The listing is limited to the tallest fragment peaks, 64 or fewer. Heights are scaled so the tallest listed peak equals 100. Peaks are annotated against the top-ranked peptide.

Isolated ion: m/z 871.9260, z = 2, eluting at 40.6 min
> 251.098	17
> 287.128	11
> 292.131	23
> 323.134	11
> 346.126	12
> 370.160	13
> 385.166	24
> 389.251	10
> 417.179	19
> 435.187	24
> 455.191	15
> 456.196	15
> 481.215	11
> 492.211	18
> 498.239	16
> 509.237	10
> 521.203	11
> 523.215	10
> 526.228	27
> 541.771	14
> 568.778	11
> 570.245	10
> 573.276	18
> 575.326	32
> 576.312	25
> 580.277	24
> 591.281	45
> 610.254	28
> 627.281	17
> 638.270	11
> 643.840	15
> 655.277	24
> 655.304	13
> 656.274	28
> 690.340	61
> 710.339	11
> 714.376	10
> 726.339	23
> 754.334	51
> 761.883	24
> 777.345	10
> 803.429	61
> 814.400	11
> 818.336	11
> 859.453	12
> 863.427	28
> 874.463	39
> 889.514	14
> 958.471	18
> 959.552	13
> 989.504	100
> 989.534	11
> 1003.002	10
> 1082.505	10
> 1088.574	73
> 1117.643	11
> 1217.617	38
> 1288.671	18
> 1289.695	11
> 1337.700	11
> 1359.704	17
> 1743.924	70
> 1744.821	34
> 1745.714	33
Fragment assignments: 389.25 = y3 +TLR, 575.33 = y5 +GE, 690.34 = y6 +D, 803.43 = y7 +I, 989.50 = y8 +W, 1088.57 = y9 +V, 1217.62 = y10 +E, 1288.67 = y11 +A, 1359.70 = y12 +A, 761.88 = y13++ +Y, 455.19 = b4, 526.23 = b5 +A, 655.28 = b6 +E, 754.33 = b7 +V, 498.24 = a5, 627.28 = a6, 292.13 = int(GYA), 435.19 = int(YAAE)
Best match: YGYAAEVWIDGETLR
Assignment confidence: high, 99%
Not ruled out: nothing close
PTMs: none; Theoretical neutral mass: 1741.8312 Da; Cleavages seen: 10 of 14; Neutral mass: 1741.837 Da; Order taken from the database: Y1-G2, G11-E12, T13-R15

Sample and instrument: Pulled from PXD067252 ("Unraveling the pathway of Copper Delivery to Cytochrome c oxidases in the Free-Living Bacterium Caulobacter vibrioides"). Organism of origin: Caulobacter vibrioides NA1000. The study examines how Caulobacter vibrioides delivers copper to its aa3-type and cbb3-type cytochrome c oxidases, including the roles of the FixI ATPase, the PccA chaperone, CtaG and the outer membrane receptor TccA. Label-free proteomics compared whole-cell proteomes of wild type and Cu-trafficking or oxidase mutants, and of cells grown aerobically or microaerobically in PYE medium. Recorded for this sample: strain: NA1000; material: whole cells. Cleaved with trypsin. Instrument for these spectra: timsTOF Pro.